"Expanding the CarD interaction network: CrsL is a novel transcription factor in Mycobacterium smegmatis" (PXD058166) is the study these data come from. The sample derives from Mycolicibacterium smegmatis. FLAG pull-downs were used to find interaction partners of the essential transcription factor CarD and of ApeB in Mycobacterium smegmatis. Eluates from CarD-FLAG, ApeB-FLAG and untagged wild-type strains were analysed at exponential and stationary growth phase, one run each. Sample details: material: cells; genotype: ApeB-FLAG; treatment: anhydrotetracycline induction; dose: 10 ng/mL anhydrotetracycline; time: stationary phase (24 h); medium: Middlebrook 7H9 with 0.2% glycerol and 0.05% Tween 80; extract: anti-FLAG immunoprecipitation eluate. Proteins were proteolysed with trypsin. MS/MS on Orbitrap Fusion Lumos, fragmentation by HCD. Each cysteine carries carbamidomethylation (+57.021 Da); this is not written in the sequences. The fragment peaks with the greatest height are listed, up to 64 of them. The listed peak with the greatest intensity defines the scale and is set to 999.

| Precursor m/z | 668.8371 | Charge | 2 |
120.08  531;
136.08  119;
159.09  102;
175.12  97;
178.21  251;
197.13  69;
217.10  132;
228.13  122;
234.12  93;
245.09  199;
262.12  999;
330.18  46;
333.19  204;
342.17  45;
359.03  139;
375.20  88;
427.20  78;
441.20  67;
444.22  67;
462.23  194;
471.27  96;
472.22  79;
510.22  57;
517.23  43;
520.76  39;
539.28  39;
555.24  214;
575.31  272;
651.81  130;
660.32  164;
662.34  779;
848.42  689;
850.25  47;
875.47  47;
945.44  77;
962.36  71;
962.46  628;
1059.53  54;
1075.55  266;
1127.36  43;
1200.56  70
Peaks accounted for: 120.08: imm(F); 159.09: imm(W); 175.12: y1; 228.13: internal NL; 234.12: a2; 245.09: b2-NH3; 262.12: b2; 333.19: y3; 342.17: internal NLN; 375.20: b3; 444.22: y4-H2O; 462.23: y4; 472.22: b4-NH3; 575.31: y5; 660.32: precursor-NH3++; 662.34: y6; 848.42: y7; 945.44: y8-NH3; 962.46: y8; 1075.55: y9
Putative peptide: FNLNWSIEGTR, 0.99
Mods: none
Theoretical neutral mass: 1335.6571 Da
Bonds covered: 8 of 10
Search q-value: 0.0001
Species: Mycolicibacterium smegmatis
Precursor neutral mass: 1335.660 Da